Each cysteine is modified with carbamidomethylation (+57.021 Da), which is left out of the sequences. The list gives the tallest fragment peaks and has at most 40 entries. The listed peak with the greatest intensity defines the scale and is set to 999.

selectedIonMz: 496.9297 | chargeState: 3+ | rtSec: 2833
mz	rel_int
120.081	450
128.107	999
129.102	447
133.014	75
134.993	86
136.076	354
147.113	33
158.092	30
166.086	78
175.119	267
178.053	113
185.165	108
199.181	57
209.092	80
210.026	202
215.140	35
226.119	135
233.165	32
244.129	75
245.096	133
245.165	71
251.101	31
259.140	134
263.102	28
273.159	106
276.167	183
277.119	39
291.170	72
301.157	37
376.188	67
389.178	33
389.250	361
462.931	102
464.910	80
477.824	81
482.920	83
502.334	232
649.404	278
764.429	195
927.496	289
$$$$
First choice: (ac)-LYDKYDFLITR (confident)
PTMs: acetylation on the N-terminus; Formula: C71H105N15O20; Calculated mass: 1487.7660 Da; Precursor error: +0.8 ppm; Backbone bonds with an ion: 7 of 10; Protein match: Dynein axonemal heavy chain 7 (DNAH7, Q8WXX0); Species: Homo sapiens; Measured neutral mass: 1487.767 Da
Peak identities: F immonium 120.081 | a1 128.107 | Y immonium 136.076 | y1-NH3 158.092 | y1 175.119 | internal IT 215.140 | internal DK 244.129 | y2-NH3 259.140 | internal DF 263.102 | y2 276.167 | a2 291.170 | b2-H2O 301.157 | internal DFL 376.188 | y3 389.250 | y4 502.334 | y5 649.404 | y6 764.429 | y7 927.496

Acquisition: Species: Homo sapiens. Experimental condition: material: ejaculated spermatozoa. Proteins were subjected to digestion with trypsin. The fragments were produced by HCD.